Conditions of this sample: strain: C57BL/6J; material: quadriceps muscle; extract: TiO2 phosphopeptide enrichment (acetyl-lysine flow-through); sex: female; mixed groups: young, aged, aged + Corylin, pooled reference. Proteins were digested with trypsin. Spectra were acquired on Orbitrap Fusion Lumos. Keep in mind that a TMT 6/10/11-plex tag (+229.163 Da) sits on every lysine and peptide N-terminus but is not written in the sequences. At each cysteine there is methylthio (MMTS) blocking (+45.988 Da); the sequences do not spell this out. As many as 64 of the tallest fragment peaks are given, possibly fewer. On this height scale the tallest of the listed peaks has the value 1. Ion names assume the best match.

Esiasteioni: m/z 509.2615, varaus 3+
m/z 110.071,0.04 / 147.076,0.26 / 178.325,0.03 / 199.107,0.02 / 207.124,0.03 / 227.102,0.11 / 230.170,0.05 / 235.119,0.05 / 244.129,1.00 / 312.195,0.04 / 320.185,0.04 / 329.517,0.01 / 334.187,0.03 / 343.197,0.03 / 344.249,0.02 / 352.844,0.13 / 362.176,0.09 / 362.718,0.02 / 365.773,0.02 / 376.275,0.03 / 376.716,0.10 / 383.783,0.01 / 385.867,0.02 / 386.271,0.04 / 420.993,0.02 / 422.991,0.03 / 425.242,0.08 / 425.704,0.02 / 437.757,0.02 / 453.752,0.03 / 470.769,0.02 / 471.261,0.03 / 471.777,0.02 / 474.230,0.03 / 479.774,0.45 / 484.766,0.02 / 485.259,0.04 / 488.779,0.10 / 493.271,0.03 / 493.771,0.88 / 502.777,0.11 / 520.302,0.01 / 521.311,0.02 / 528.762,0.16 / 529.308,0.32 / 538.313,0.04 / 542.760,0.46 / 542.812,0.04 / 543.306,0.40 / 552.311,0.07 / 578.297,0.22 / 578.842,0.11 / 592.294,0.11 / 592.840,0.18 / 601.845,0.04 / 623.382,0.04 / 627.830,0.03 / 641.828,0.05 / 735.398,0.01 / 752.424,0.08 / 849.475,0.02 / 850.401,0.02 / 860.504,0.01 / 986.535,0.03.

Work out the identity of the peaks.
147.076 [y1 +Q], 244.129 [y2 +P], 343.197 [y3 +V], 386.271 [b1 +R], 850.401 [b5], 425.704 [b5++], 474.230 [b6++ +P], 542.760 [b7++ +H], 592.294 [b8++ +V], 641.828 [b9++ +V], 227.102 [y2-NH3], 425.242 [y4-NH3], 623.382 [b4-H3PO4], 312.195 [b4-H3PO4++], 752.424 [b5-H3PO4], 376.716 [b5-H3PO4++], 849.475 [b6-H3PO4], 986.535 [b7-H3PO4], 493.771 [b7-H3PO4++], 543.306 [b8-H3PO4++], 592.840 [b9-H3PO4++], 207.124 [internal PH-CO], 235.119 [internal PH], 334.187 [internal PHV], 110.071 [H immonium], 230.170 [intact tag]

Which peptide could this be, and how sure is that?
RPAS[Phospho]EPHVVPQ - 0.99